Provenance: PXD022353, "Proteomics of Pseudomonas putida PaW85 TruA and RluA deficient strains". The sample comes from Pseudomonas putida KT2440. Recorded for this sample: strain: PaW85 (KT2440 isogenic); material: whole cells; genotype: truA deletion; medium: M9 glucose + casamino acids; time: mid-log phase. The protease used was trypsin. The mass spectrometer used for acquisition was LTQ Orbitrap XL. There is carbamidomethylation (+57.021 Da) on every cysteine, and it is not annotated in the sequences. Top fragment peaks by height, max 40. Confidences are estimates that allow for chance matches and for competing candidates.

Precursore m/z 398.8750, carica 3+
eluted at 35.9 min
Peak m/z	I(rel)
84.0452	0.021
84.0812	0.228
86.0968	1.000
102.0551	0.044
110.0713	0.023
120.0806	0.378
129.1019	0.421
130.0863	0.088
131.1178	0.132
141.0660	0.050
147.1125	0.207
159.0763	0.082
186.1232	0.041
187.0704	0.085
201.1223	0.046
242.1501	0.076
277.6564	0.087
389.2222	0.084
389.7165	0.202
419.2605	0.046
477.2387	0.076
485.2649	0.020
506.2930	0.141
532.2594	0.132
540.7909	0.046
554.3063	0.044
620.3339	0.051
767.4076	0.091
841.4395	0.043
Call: IQGEFNSSGKK (very high)
Modifications: none | Elemental formula: C51H83N15O18 | Precursor error: -0.7 ppm | Explained intensity: 81% | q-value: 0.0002 | Protein match: Catalase-peroxidase (katG, Q88GQ0) | Location: 537-547 | Protein's organism: Pseudomonas putida
Peak labels: imm. E-H2O = 84.05, imm. K-NH3 = 84.08, imm. L/I = 86.10, imm. E = 102.06, imm. F = 120.08, y1-H2O = 129.10, y1-NH3 = 130.09, y1 = 147.11, internal GE-CO = 159.08, internal GK = 186.12, internal GE = 187.07, b2 = 242.15, y4 = 419.26, y9++ = 477.24, y5 = 506.29, y10-H2O++ = 532.26, y6 = 620.33, y7 = 767.41